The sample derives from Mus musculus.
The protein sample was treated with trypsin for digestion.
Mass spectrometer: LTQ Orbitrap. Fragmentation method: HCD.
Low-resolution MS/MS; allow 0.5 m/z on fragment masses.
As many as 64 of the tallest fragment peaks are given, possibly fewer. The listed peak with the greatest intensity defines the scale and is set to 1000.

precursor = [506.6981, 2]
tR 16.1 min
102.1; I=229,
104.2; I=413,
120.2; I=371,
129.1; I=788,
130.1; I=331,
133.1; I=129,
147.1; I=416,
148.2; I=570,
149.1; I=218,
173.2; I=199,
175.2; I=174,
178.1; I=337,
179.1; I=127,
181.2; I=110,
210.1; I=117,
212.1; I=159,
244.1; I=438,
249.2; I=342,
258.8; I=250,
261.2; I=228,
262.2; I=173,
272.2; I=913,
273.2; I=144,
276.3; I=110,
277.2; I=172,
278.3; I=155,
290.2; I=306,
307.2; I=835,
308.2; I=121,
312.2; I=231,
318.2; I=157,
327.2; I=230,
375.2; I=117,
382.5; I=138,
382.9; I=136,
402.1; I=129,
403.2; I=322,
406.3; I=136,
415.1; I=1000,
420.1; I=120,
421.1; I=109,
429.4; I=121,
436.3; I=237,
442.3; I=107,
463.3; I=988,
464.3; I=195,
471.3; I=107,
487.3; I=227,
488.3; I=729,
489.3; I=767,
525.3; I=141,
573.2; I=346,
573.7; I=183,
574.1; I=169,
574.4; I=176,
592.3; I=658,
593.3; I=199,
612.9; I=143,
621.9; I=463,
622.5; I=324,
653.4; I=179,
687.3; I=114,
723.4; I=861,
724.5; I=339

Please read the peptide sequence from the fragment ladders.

The neutral mass of the precursor (m/z 506.6981, 2+) is 1011.382 Da.

y ladder (C-terminus first), start = water + proton (19.018):
y1 147.1: +128.1 = K/Q
y2 307.2: +160.1 = C(+57.02)
y3 406.3: +99.1 = V
y4 463.3: +57.0 = G
y5 592.3: +129.0 = E
y6 723.4: +131.1 = M
What is left from the last y ion to MH+: 289.0 = a gap (could be C(+57.02) + E, in either order)

These steps get as far as <gap 289.0>MEGVC[Carbamidomethyl](K/Q), leaving the gaps open.

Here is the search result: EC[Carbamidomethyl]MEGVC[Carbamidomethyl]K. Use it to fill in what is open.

The gap of 289.0 is EC[Carbamidomethyl], calculated 289.073.
Its calculated mass is 1011.382 Da, and the precursor gives 1011.382.

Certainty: almost certain
Fragment matches: y1+ = 147.1, y2+ = 307.2, y3+ = 406.3, y4+ = 463.3, y5+ = 592.3, y6+ = 723.4, y7++ = 442.3, b2+ = 290.2, y1-H2O+ = 129.1, b2-H2O+ = 272.2, b3-H2O+ = 403.2, a1+ = 102.1, M immonium = 104.2, y4+ isotope = 464.3, y5+ isotope = 593.3, y6+ isotope = 724.5